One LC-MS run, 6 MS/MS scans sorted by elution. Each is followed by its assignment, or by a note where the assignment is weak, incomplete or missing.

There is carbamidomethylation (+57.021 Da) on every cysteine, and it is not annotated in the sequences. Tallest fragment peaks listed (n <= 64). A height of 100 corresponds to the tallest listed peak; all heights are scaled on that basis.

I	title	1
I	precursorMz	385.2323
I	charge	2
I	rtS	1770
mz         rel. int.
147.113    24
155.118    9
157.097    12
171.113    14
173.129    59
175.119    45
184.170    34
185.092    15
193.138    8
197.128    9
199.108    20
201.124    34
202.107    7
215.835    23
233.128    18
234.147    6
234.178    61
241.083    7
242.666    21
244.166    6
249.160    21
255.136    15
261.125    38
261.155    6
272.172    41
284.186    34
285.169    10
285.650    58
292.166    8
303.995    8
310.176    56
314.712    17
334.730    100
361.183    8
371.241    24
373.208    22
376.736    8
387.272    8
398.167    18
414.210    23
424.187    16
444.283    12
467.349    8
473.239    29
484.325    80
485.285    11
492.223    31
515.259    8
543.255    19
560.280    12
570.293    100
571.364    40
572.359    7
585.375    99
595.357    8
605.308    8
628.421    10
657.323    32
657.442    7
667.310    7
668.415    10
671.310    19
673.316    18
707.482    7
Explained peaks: 175.119 = y1+ +R | 387.272 = y3+ +VL | 484.325 = y4+ +P | 242.666 = y4++ | 668.415 = y6+ +PS | 199.108 = b2+ +TP | 171.113 = a2+
Proposed peptide: TPSPVLR
Estimated confidence: 95%
Modified residues: none | Molecular formula: C34H60N10O10 | Monoisotopic mass: 768.4494 Da | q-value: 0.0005 | Order not fixed by the main ion series: V5-L6

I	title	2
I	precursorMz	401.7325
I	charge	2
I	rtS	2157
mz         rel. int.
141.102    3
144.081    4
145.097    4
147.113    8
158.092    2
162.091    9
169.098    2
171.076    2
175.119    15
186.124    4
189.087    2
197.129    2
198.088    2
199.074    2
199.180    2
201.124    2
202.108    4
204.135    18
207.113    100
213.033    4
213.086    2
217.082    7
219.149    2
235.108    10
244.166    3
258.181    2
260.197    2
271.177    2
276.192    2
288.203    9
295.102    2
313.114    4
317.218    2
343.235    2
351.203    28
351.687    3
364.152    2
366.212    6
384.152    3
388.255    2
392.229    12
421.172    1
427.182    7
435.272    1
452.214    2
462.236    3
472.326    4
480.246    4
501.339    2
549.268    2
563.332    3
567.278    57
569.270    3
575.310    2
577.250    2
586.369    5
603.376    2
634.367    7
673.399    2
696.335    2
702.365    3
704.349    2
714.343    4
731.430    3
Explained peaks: 175.119 = y1+ +R | 288.203 = y2+ +I | 435.272 = y3+ +F | 563.332 = y4+ +Q | 634.367 = y5+ +A | 731.430 = y6+ +P | 366.212 = y6++ | 169.098 = b2+ +AP | 158.092 = y1-NH3+ | 271.177 = y2-NH3+ | 141.102 = a2+
Proposed peptide: APAQFIR
Estimated confidence: 90%
Modified residues: none | Molecular formula: C37H59N11O9 | Monoisotopic mass: 801.4497 Da | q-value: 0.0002 | Taxon: Bos taurus | Order not fixed by the main ion series: none

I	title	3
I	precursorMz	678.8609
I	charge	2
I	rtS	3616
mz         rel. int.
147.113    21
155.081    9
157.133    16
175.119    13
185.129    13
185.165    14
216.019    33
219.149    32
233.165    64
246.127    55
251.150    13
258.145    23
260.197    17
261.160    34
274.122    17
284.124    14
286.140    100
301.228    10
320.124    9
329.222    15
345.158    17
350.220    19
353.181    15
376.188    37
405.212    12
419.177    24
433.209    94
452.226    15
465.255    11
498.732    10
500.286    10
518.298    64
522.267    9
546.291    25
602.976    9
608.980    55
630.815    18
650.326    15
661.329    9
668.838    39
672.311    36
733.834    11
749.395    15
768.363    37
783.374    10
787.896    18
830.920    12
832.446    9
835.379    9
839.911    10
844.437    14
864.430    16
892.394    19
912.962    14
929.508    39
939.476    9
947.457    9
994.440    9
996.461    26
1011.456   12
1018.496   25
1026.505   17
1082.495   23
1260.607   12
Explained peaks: 175.119 = y1+ +R | 832.446 = y8+ | 929.508 = y9+ +P | 465.255 = y9++ | 185.129 = b2+ +AL | 1026.505 = y10-NH3+ | 157.133 = a2+
Proposed peptide: ALENPDTASLLGR
Estimated confidence: 90%
Modified residues: none | Molecular formula: C57H97N17O21 | Monoisotopic mass: 1355.7045 Da | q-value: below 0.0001 | Taxon: Bos taurus | Order not fixed by the main ion series: A1-L2, E3-N4, D6-G12
Probable second peptide in the scan: YDNRPGAYGFGYGYGYGR/3 at m/z 678.30, with 452.226 = y4+ | 672.311 = y6+ | 892.394 = y8+ | 994.440 = b9+

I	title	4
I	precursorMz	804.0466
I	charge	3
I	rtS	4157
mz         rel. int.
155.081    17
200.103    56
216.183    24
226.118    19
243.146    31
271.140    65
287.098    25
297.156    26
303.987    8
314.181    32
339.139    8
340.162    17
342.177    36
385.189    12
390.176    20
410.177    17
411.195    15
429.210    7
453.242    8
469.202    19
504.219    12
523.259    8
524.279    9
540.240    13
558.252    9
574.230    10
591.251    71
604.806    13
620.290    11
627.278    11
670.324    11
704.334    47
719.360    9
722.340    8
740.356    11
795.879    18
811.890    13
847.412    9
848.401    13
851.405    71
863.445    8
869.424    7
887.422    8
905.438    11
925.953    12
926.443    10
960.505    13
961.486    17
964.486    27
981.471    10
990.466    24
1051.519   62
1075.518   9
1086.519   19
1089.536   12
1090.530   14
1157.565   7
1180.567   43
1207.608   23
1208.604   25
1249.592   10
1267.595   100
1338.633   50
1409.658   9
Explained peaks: 811.890 = y14++ | 925.953 = y16++ +DI | 990.466 = y17++ +E | 1075.518 = y19++ +GI | 981.471 = y17-H2O++
Proposed peptide: EMGIEDISEEVVSSHQSYSRK
Estimated confidence: 60%
Probable second peptide in the scan: AGAAASESLFISNHAY/2 at m/z 804.89, with 200.103 = b3+ | 271.140 = b4+ | 342.177 = b5+ | 390.176 = y3+ | 429.210 = b6+ | 504.219 = y4+ | 558.252 = b7+ | 591.251 = y5+ | 704.334 = y6+ | 851.405 = y7+ | 905.438 = b10+ | 964.486 = y8+ | 1051.519 = y9+ | 1180.567 = y10+ | 1267.595 = y11+ | 1338.633 = y12+

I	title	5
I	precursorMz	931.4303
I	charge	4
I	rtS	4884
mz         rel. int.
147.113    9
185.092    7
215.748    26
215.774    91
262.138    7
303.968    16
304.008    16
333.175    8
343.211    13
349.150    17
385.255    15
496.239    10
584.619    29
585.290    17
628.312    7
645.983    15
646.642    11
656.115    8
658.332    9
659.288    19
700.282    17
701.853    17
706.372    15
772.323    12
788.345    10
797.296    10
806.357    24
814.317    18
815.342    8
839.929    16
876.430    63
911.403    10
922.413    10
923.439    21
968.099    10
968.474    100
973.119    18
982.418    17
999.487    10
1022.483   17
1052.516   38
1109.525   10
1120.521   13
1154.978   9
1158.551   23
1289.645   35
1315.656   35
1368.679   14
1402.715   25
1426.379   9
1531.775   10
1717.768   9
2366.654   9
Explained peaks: 343.211 = y3+ +PAR | 999.487 = y9+ | 876.430 = y18++ | 584.619 = y18+++ | 968.474 = y20++ +PS | 645.983 = y20+++ | 1052.516 = y22++ +PA | 1109.525 = y23++ +N | 973.119 = y29+++ | 659.288 = b6+ | 806.357 = b7+ +F | 788.345 = b7-H2O+ | 700.282 = int(PSEEEQ)
Proposed peptide: DSLDDLFPSEEEQNPAPSPGGGDVAAQHGGYEIPAR
Estimated confidence: 90%
Modified residues: none | Molecular formula: C159H236N44O60 | Monoisotopic mass: 3721.6768 Da | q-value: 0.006 | Taxon: Bos taurus | Order not fixed by the main ion series: D1-L6, P8-Q13, P15-A16, P17-S18, P19-Q27, H28-I33, P34-R36

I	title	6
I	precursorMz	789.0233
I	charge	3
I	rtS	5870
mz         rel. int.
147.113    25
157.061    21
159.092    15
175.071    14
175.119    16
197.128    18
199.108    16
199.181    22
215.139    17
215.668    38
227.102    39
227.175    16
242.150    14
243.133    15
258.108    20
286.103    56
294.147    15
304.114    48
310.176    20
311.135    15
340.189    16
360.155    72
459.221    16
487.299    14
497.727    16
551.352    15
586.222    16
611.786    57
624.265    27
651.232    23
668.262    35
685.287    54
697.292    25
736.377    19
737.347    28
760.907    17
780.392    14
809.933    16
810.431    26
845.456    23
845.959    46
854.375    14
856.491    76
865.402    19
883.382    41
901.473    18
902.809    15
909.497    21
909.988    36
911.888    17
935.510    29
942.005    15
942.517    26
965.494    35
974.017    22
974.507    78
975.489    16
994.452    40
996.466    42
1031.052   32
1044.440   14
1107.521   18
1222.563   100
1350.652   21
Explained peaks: 147.113 = y1+ +K | 883.382 = y6+ | 996.466 = y7+ +L | 1222.563 = y9+ +PE | 611.786 = y9++ | 586.222 = b5+ | 685.287 = b6+ +V | 1044.440 = b9+ +PFD | 668.262 = b6-NH3+ | 340.189 = int(PEL) | 360.155 = int(PFD) | 459.221 = int(DVPF) | 159.092 = Imm-W
Proposed peptide: NNNQDVPFDVPELWYEEEK
Estimated confidence: 90%
Modified residues: none | Molecular formula: C106H149N25O37 | Monoisotopic mass: 2364.0546 Da | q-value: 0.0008 | Taxon: Bos taurus | Order not fixed by the main ion series: N1-D5, P7-D9, P11-E12, W14-E18

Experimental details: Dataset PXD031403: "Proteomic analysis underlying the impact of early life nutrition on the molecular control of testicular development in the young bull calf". The sample material stems from Bos taurus. Sample conditions: material: testes parenchyma. Proteins were subjected to digestion with trypsin. Mass spectrometer Q Exactive, fragmentation HCD.